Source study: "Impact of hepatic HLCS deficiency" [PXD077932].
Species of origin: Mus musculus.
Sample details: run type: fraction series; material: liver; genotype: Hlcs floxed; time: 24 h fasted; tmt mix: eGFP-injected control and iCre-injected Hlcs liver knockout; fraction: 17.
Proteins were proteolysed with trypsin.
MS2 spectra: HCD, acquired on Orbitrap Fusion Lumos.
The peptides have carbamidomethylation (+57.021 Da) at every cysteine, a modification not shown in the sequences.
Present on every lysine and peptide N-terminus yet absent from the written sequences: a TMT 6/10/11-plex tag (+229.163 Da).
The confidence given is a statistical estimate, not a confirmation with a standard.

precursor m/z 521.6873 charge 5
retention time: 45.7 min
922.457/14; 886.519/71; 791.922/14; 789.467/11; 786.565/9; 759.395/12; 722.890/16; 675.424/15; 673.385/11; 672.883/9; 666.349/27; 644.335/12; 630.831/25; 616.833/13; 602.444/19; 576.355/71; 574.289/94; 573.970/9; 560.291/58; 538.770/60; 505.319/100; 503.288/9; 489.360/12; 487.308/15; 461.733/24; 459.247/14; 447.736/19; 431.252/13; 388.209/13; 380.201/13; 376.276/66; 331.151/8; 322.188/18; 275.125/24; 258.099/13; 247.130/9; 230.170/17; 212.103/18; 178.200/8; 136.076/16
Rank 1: none found
Precursor neutral mass: 2603.400 Da